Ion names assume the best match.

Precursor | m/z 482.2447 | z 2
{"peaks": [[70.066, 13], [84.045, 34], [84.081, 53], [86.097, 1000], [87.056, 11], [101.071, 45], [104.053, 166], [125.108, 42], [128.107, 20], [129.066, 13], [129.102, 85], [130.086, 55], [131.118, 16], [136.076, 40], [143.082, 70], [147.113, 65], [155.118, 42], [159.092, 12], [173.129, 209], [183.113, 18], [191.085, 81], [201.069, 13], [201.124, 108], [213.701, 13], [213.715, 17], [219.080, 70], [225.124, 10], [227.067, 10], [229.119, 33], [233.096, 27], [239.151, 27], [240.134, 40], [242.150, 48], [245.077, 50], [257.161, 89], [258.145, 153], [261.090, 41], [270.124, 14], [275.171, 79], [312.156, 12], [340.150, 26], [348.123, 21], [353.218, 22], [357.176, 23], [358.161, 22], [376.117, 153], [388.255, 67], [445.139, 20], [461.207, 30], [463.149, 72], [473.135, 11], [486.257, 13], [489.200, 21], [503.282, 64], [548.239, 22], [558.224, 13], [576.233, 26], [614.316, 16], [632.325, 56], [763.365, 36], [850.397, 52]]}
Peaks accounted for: 84.05 immonium E-18, 84.08 immonium K-17, 86.10 immonium L/I, 101.07 immonium Q, 104.05 immonium M, 129.10 y1-18, 130.09 y1-17, 147.11 y1, 173.13 a2, 183.11 b2-18, 201.12 b2, 227.07 int(ED-18), 229.12 int(DL), 233.10 int(ME-28), 242.15 int(LQ), 245.08 int(ED), 257.16 y2-18, 258.15 y2-17, 261.09 int(ME), 275.17 y2, 340.15 int(EDL-18), 357.18 int(DLQ), 358.16 int(EDL), 376.12 int(MED), 388.26 y3, 461.21 b4, 486.26 y4-17, 489.20 int(LMED), 503.28 y4, 548.24 a5, 558.22 b5-18, 576.23 b5, 614.32 y5-18, 632.33 y5, 763.37 y6
Match: SLMEDLQK
Chance of being right: 0.50
Close rivals: SLMEDQLK [0.25]
Two adjacent residues could be the other way round.
Observed mass: 962.475 Da

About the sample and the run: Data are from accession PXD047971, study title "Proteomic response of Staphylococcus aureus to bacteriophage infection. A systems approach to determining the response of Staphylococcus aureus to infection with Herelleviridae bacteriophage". The material is from Staphylococcus aureus. Sample conditions: strain: SA191REV (sequence type 239); material: cells; medium: LB. The peptides come from proteins digested with trypsin. Run on Q Exactive HF.